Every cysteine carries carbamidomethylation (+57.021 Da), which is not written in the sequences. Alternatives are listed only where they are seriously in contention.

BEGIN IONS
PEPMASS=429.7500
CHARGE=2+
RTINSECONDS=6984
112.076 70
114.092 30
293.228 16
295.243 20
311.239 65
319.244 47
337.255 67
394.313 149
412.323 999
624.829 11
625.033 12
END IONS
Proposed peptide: ILDQLEK
How sure: weak, 60%
Observed mass: 857.485 Da
Peak assignments: none

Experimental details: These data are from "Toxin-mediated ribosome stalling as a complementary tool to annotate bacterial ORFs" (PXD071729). Sample organism: Mycobacterium tuberculosis H37Rv. Cleavage enzyme: trypsin. These spectra were measured on Orbitrap Eclipse.